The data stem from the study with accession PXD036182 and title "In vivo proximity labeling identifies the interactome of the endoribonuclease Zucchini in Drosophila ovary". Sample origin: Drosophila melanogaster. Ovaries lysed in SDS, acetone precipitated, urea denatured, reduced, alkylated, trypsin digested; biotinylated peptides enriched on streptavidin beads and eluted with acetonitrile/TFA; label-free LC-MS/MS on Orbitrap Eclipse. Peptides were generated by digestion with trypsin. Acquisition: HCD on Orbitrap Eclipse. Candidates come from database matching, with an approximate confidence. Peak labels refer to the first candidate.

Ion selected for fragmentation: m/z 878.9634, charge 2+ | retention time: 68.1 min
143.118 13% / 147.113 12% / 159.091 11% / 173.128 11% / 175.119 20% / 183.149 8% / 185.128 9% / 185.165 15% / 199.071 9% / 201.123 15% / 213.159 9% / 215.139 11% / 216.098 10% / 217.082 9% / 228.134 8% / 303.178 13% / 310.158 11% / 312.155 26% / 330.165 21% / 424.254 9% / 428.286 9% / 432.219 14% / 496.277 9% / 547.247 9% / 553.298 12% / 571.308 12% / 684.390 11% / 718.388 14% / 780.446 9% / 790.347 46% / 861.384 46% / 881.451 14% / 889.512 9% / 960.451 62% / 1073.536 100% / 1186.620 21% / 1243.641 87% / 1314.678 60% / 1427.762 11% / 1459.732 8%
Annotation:
175.119 → y1
303.178 → y2
432.219 → y3
547.247 → y4
790.347 → y6
861.384 → y7
960.451 → y8
1073.536 → y9
1186.620 → y10
1243.641 → y11
1314.678 → y12
1427.762 → y13
217.082 → b2
330.165 → b3
571.308 → b6
684.390 → b7
199.071 → b2-18
312.155 → b3-18
496.277 → b5-18
553.298 → b6-18
173.128 → int SL-28
185.128 → int LA
185.165 → int IV-28
201.123 → int SL
213.159 → int IV
228.134 → int VAG
159.091 → Imm-W
Candidate sequences: {"ESLLAGIIVAGWDEQR": "99%"}
Backbone bonds with an ion: 13 of 15 | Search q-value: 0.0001 | Source protein: Proteasome subunit beta (Prosbeta1, Q95SA6) | Protein positions: 107-122 | Organism: Drosophila melanogaster | Order taken from the database: E1-S2, G11-W12